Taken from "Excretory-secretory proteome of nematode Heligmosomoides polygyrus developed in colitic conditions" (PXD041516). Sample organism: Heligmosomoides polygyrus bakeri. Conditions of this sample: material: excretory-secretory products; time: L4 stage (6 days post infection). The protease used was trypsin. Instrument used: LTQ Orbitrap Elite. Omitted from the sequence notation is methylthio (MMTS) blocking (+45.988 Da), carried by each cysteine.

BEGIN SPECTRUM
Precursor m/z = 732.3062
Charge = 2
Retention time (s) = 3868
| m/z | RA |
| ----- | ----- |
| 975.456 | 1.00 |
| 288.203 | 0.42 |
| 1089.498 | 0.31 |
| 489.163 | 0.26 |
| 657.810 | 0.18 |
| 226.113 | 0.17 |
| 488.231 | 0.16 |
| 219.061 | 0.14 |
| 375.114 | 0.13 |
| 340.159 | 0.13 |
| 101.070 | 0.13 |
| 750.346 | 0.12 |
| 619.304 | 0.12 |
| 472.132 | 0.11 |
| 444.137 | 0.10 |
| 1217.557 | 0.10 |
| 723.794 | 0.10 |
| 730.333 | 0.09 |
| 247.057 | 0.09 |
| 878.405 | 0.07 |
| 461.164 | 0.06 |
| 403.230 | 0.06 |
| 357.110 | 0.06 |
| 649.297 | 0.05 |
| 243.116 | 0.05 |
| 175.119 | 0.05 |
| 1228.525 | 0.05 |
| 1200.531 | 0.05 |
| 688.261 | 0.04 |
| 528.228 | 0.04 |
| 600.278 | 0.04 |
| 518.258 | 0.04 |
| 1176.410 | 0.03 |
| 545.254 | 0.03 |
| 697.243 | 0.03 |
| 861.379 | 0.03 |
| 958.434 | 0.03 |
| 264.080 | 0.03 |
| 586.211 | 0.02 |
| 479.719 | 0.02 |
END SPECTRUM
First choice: CPQNPQMTDDLR (tentative, 50%) / CPQNPQMTDDIR (tentative, 50%)
I/L variants: identical fragment masses.
What each peak is (best match):
101.070 imm(Q)
175.119 y1
219.061 a2
247.057 b2
288.203 y2
340.159 internal-PQN
375.114 b3
403.230 y3
461.164 a4
472.132 b4-NH3
479.719 y8-NH3²⁺
488.231 y8²⁺
489.163 b4
518.258 y4
545.254 y9²⁺
586.211 b5
600.278 y10-H2O²⁺
619.304 y5
649.297 y11-NH3²⁺
657.810 y11²⁺
688.261 internal-PQMTDD
697.243 b6-NH3
723.794 parent-NH3²⁺
750.346 y6
861.379 y7-NH3
878.405 y7
958.434 y8-NH3
975.456 y8
1089.498 y9
1176.410 b10
1200.531 y10-NH3
1217.557 y10